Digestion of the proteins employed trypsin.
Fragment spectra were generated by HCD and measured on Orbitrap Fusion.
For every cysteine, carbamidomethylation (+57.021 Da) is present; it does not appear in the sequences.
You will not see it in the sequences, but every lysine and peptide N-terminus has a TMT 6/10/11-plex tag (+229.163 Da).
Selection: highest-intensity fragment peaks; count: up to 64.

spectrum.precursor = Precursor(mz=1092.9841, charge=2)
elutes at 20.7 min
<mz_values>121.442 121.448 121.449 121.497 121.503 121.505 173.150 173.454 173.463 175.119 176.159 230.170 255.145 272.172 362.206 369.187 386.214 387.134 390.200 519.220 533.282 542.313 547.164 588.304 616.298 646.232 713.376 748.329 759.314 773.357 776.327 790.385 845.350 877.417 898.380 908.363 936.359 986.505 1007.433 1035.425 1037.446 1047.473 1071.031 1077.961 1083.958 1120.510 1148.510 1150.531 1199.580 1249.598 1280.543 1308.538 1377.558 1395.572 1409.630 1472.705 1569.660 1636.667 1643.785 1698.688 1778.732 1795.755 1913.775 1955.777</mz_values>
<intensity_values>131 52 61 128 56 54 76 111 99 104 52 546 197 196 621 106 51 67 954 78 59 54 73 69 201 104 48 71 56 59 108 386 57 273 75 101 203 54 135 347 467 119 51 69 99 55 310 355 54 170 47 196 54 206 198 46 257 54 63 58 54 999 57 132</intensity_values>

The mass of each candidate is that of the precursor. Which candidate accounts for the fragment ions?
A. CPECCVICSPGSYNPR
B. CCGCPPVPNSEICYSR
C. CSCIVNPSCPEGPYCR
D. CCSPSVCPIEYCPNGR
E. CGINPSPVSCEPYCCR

Candidate A. Counting the matched b and y ions gives 23 for A, 4 for B, 4 for C, 4 for D and 4 for E.

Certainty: 90%
Peak labels:
175.119: y1
272.172: y2
386.214: y3
790.385: y7
877.417: y8
1037.446: y9
1150.531: y10
1249.598: y11
1409.630: y12
1569.660: y13
1698.688: y14
1795.755: y15
898.380: y15²⁺
390.200: b1
616.298: b3
776.327: b4
936.359: b5
1035.425: b6
1148.510: b7
1308.538: b8
1395.572: b9
1636.667: b12
1913.775: b14
255.145: y2-NH3
369.187: y3-NH3
773.357: y7-NH3
1778.732: y15-NH3
1377.558: b9-H2O
362.206: a1
588.304: a3
748.329: a4
908.363: a5
1007.433: a6
1120.510: a7
1280.543: a8
387.134: internal PEC
519.220: internal PGSYN
547.164: internal PECC
646.232: internal PECCV
759.314: internal PECCVI
230.170: cleaved tag
Looks chimeric with: GPSAGGGPGSGTSPQVEWTAR (2+, m/z 1093.04): y4 533.282, b4 542.313, b7 713.376, y8 986.505, b13 1199.580, y14 1472.705, y17 1643.785